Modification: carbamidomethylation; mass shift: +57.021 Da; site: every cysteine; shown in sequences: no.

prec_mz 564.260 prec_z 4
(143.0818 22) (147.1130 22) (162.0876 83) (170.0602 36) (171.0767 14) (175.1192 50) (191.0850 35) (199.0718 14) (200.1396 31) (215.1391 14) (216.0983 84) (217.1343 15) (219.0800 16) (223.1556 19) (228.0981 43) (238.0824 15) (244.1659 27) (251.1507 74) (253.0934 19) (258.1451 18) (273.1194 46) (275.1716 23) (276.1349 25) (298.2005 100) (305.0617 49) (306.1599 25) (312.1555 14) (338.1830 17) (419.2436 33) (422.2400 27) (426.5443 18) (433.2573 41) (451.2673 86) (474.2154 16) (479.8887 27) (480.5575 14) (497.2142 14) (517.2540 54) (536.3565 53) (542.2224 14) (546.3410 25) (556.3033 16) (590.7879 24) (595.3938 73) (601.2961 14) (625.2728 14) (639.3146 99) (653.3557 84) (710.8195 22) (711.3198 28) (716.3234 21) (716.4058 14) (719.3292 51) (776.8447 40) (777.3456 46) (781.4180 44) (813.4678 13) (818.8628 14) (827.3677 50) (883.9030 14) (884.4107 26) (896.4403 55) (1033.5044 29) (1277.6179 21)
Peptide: no reliable match
Measured neutral mass: 2253.011 Da

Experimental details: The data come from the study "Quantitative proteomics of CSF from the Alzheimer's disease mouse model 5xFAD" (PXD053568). Sample species: Mus musculus. The sample: material: cerebrospinal fluid. Digest: trypsin. For these measurements the instrument was Q Exactive HF and fragmentation was done by HCD.